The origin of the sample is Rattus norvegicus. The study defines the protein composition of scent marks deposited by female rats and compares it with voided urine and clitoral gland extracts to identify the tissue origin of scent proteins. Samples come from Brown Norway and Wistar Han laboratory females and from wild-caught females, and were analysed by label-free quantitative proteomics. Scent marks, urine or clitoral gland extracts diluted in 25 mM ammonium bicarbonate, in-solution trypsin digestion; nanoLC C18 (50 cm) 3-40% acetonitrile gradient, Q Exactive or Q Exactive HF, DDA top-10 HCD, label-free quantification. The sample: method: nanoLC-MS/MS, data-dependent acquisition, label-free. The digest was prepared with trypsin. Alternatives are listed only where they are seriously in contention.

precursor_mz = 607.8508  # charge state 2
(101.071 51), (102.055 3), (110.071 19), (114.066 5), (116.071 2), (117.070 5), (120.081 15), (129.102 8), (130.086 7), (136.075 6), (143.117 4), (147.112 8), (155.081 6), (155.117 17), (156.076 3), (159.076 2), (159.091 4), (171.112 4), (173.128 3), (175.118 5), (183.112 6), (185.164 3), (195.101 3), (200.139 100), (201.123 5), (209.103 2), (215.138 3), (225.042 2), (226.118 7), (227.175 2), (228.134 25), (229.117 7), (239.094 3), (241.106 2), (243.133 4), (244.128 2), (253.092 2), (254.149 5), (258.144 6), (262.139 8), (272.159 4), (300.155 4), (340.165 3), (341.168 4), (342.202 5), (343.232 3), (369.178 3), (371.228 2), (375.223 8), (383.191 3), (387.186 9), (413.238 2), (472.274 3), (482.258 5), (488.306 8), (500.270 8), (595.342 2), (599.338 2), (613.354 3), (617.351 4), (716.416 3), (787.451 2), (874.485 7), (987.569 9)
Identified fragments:
a2	200.14
a1	101.07
b2	228.13
y9	987.57
int(SAVE)	387.19
y2	262.14
y3	375.22
y1-H2O	129.10
y1	147.11
y4	488.31
y8	874.49
y1-NH3	130.09
int(VE)	229.12
int(LS-H2O)	183.11
int(SAV)	258.14
int(LS)	201.12
int(VEL)	342.20
int(LSA-H2O)	254.15
int(AV)	171.11
int(AVE)	300.16
y5	617.35
int(LSA)	272.16
int(EL)	243.13
int(AV-CO)	143.12
int(LS-CO)	173.13
int(EL-CO)	215.14
y6	716.42
imm. E	102.06
int(VLSA)	371.23
y7	787.45
int(SA)	159.08
precursor-NH3^2	599.34
int(AVEL)	413.24
y2-H2O	244.13
int(LL)	227.18
Assignment: [Carbamidomethyl]-AVLSAVELLDK
Posterior probability: 70%
Also possible: something else 30%
Observed mass: 1213.687 Da